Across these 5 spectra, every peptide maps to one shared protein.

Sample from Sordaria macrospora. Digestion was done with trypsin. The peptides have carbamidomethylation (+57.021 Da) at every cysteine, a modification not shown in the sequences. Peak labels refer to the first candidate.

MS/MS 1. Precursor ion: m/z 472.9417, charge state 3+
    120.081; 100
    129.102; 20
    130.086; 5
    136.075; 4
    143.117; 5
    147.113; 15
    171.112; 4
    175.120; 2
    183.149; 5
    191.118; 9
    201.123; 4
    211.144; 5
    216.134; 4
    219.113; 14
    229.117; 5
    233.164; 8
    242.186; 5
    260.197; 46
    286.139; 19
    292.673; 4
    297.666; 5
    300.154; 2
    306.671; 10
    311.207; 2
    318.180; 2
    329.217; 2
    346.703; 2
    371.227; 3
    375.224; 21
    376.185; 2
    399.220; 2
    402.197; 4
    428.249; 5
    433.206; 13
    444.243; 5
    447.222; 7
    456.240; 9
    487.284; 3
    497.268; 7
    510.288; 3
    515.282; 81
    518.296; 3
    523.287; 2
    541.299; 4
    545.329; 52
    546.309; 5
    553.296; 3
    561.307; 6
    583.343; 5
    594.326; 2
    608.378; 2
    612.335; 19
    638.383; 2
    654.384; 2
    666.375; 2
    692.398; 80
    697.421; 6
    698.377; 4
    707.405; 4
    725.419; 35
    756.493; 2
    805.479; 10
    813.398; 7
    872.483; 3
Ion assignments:
mz,ion
147.113,y(1)+
260.197,y(2)+
375.224,y(3)+
545.329,y(5)+
692.398,y(6)+
346.703,y(6)++
805.479,y(7)+
216.134,b(2)+
329.217,b(3)+
444.243,b(4)+
515.282,b(5)+
612.335,b(6)+
306.671,b(6)++
725.419,b(7)+
872.483,b(8)+
129.102,y(1)-H2O+
130.086,y(1)-NH3+
242.186,y(2)-H2O+
311.207,b(3)-H2O+
497.268,b(5)-H2O+
594.326,b(6)-H2O+
297.666,b(6)-H2O++
707.405,b(7)-H2O+
487.284,a(5)+
697.421,a(7)+
143.117,internal AV-CO
171.112,internal AV
183.149,internal PL-CO
191.118,internal FA-CO
201.123,internal LD-CO
211.144,internal PL
219.113,internal FA
229.117,internal LD
286.139,internal AVD
300.154,internal LDA
318.180,internal FAV
428.249,internal KLDA
433.206,internal FAVD
120.081,imm. F
Best match: SKLDAPLFAVDLK, probability 0.99

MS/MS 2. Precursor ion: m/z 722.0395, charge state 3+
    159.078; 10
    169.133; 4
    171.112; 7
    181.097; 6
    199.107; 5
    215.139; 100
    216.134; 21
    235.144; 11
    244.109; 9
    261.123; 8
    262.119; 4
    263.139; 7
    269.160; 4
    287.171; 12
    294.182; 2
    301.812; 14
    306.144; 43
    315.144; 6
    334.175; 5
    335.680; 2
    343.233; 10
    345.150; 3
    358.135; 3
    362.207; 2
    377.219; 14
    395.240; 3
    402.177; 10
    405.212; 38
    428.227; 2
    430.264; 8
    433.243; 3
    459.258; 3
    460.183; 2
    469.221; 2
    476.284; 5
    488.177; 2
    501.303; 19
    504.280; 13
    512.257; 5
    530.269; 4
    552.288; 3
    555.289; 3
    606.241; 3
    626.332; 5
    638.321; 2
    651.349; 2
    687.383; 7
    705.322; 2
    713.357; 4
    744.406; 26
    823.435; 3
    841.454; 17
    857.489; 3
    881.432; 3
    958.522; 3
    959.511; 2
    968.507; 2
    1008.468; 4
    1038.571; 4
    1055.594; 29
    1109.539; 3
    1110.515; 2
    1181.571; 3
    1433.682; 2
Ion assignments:
mz,ion
215.139,y(2)+
343.233,y(3)+
430.264,y(4)+
501.303,y(5)+
687.383,y(6)+
744.406,y(7)+
857.489,y(8)+
1055.594,y(10)+
306.144,b(3)+
405.212,b(4)+
504.280,b(5)+
651.349,b(6)+
1008.468,b(10)+
335.680,y(6)-NH3++
377.219,a(4)+
476.284,a(5)+
171.112,internal LG
181.097,internal TP-H2O
199.107,internal TP
216.134,internal SK
235.144,internal YV-CO
244.109,internal GW
262.119,internal FN
263.139,internal YV
269.160,internal ASK-H2O
287.171,internal ASK
315.144,internal GWA
334.175,internal AYV
358.135,internal NGGE
362.207,internal YVV
402.177,internal GWAS
428.227,internal LGWA
433.243,internal AYVV
555.289,internal PTLGW
626.332,internal PTLGWA
Best match: AAYVVFNGGETPTLGWASKPV, probability 0.99

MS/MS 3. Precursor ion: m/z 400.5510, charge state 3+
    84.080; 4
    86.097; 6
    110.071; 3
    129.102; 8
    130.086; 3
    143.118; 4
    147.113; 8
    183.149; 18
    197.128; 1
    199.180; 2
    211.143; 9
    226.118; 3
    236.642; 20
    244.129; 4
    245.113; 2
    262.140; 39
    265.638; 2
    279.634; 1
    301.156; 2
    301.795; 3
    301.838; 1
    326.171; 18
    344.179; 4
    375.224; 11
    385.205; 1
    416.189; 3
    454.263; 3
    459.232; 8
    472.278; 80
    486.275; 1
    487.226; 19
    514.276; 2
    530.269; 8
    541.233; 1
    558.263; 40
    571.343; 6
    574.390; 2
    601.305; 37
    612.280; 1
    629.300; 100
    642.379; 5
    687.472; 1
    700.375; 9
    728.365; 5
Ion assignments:
mz,ion
147.113,y(1)+
262.140,y(2)+
375.224,y(3)+
472.278,y(4)+
236.642,y(4)++
571.343,y(5)+
642.379,y(6)+
416.189,b(4)+
487.226,b(5)+
558.263,b(6)+
279.634,b(6)++
629.300,b(7)+
728.365,b(8)+
129.102,y(1)-H2O+
130.086,y(1)-NH3+
244.129,y(2)-H2O+
245.113,y(2)-NH3+
454.263,y(4)-H2O+
541.233,b(6)-NH3+
612.280,b(7)-NH3+
459.232,a(5)+
530.269,a(6)+
601.305,a(7)+
700.375,a(8)+
183.149,internal PI-CO
197.128,internal VP
211.143,internal PI
326.171,internal PID
84.080,imm. K-NH3
86.097,imm. L/I
Best match: DRGSAAAVPIDK, probability 0.99

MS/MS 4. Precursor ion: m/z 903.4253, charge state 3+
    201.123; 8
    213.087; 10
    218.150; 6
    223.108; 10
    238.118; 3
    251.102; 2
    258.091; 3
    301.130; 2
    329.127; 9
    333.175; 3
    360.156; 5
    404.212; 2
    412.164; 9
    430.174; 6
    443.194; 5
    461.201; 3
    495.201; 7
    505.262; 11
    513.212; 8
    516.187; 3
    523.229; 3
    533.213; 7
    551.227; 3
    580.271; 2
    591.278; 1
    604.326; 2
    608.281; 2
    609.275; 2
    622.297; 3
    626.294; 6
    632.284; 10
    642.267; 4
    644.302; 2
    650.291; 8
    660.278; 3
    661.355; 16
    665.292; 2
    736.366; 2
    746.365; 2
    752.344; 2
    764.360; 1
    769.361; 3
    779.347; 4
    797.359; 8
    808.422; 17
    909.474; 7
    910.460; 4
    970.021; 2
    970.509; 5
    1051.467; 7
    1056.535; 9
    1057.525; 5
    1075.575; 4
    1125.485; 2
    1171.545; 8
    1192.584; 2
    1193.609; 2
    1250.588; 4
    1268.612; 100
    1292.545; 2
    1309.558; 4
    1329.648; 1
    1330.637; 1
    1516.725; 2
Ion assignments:
mz,ion
218.150,y(2)+
333.175,y(3)+
404.212,y(4)+
505.262,y(5)+
604.326,y(6)+
661.355,y(7)+
808.422,y(8)+
909.474,y(9)+
1056.535,y(10)+
1171.545,y(11)+
1268.612,y(12)+
251.102,b(2)+
551.227,b(5)+
650.291,b(6)+
797.359,b(7)+
1125.485,b(10)+
201.123,y(2)-NH3+
1250.588,y(12)-H2O+
626.294,y(12)-NH3++
1192.584,y(22)-NH3++
533.213,b(5)-H2O+
632.284,b(6)-H2O+
779.347,b(7)-H2O+
1309.558,b(12)-H2O+
223.108,a(2)+
523.229,a(5)+
622.297,a(6)+
769.361,a(7)+
213.087,internal PD
258.091,internal PC
301.130,internal GGW
329.127,internal PCA
360.156,internal PDF
430.174,internal PCAT
461.201,internal PDFT
644.302,internal PCATTI
665.292,internal PDFTFG
Best match: SYGGWVFPCATTIPDFTFGVTADAK, probability 0.99

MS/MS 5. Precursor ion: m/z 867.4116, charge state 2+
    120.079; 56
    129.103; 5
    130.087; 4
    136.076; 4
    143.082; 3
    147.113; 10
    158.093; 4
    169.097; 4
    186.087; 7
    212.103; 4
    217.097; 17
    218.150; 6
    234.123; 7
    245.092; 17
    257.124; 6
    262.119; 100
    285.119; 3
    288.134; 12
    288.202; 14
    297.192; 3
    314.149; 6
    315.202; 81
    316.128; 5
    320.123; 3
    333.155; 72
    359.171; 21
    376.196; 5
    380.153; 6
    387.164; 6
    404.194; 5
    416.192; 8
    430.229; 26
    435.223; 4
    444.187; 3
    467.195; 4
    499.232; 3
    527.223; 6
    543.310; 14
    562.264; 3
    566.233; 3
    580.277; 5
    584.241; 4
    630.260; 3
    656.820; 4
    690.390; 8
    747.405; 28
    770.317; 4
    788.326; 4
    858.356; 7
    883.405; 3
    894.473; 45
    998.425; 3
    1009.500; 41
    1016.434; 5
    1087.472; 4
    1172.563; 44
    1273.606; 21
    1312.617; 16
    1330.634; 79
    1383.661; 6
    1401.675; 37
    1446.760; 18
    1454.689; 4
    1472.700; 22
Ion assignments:
mz,ion
147.113,y(1)+
218.150,y(2)+
315.202,y(3)+
430.229,y(4)+
543.310,y(5)+
690.390,y(6)+
747.405,y(7)+
894.473,y(8)+
1009.500,y(9)+
1172.563,y(10)+
1273.606,y(11)+
1330.634,y(12)+
1401.675,y(13)+
1472.700,y(14)+
262.119,b(2)+
333.155,b(3)+
404.194,b(4)+
562.264,b(6)+
129.103,y(1)-H2O+
130.087,y(1)-NH3+
297.192,y(3)-H2O+
1312.617,y(12)-H2O+
656.820,y(12)-H2O++
1383.661,y(13)-H2O+
1454.689,y(14)-H2O+
245.092,b(2)-NH3+
316.128,b(3)-NH3+
387.164,b(4)-NH3+
444.187,b(5)-NH3+
234.123,a(2)+
376.196,a(4)+
143.082,internal AA
158.093,internal NA-CO
169.097,internal PA
186.087,internal NA
257.124,internal NAA
314.149,internal NAAG
320.123,internal DFG
467.195,internal DFGF
120.079,imm. F
136.076,imm. Y
Best match: FNAAGTYDFGFIDPAK, probability 0.99

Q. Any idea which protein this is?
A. Putative aspartyl protease (etp, Q870M3).

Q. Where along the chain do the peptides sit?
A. DRGSAAAVPIDK (117-128), SKLDAPLFAVDLK (266-278), FNAAGTYDFGFIDPAK (279-294), SYGGWVFPCATTIPDFTFGVTADAK (363-387), AAYVVFNGGETPTLGWASKPV (429-449).

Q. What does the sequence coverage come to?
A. Together they cover 87 out of 449 residues (19%).